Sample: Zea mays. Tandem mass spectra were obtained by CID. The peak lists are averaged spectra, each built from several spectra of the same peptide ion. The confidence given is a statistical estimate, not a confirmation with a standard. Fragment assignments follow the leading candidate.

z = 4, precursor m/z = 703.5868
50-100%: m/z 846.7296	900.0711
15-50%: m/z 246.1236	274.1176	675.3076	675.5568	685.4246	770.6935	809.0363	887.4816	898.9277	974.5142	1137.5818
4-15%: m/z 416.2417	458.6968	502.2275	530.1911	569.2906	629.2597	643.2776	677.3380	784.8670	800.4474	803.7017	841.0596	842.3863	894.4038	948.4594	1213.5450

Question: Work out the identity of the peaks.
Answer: 416.2417 y4, 685.4246 y6 +LR, 800.4474 y7 +D, 887.4816 y8 +S, 974.5142 y9 +S, 1137.5818 y10 +Y, 569.2906 y10²⁺, 784.8670 y14²⁺, 842.3863 y15²⁺ +D, 898.9277 y16²⁺ +L, 948.4594 y17²⁺ +V, 770.6935 y21³⁺, 809.0363 y22³⁺ +D, 846.7296 y23³⁺ +L, 900.0711 y24³⁺ +C[Carbamidomethyl], 675.3076 y24⁴⁺, 274.1176 b2 +LC[Carbamidomethyl], 502.2275 b4 +LD, 458.6968 b8²⁺, 246.1236 a2, 675.5568 y24⁴⁺ isotope

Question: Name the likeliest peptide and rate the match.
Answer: LC[Carbamidomethyl]LDGGYHVLDESTNYSSDLRPTAK, 99%